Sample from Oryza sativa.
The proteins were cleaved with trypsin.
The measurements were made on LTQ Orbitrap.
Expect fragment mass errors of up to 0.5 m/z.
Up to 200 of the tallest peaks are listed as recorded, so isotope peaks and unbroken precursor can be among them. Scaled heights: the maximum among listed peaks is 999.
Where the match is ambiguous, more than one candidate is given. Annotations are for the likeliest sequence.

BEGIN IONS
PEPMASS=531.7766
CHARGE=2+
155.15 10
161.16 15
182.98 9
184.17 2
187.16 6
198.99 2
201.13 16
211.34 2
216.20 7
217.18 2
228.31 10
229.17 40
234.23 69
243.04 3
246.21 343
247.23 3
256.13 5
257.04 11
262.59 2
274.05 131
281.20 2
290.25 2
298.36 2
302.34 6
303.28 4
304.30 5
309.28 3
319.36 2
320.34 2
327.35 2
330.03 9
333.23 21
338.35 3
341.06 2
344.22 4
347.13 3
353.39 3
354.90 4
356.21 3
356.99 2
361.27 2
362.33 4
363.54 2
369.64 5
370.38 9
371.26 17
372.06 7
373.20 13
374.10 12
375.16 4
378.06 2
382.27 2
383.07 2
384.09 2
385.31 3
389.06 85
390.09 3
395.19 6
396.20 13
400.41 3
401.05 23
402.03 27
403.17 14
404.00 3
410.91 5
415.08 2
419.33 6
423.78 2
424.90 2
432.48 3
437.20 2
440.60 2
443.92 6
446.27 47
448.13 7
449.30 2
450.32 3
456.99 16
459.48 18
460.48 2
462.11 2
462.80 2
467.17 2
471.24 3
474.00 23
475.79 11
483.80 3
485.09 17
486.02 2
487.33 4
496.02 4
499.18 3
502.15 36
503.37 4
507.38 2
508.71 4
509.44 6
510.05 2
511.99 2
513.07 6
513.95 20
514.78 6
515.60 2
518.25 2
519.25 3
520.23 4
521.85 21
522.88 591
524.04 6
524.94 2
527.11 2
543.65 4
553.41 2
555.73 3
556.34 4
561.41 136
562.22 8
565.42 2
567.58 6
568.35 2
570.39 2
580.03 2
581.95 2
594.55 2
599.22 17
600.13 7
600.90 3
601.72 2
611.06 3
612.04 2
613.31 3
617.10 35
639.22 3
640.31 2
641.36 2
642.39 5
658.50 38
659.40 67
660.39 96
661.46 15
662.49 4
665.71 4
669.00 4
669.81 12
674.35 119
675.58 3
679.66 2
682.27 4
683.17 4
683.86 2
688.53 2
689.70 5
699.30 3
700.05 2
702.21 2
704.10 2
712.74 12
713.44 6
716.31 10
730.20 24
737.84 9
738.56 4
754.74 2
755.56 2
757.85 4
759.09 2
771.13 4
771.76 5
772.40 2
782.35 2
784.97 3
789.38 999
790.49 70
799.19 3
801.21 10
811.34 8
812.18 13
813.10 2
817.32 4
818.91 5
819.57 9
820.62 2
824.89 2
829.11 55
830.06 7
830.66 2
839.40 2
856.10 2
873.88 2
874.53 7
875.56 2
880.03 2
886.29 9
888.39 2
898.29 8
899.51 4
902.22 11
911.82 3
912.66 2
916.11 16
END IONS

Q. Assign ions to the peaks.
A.
234.23 → y2
246.21 → a2
274.05 → b2
333.23 → y3
389.06 → b3
390.09 → b3 isotope
446.27 → y4
502.15 → b4
522.88 → prec-H2O 2+
561.41 → y5
562.22 → y5 isotope
617.10 → b5
674.35 → y6
730.20 → b6
789.38 → y7
790.49 → y7 isotope

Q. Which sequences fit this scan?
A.
1. C[+57.0215]IDIDLVSK	almost certain, 99%

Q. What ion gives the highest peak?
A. m/z 789.38 is due to y7, that is, the last 7 residues (DIDLVSK), charge 1+.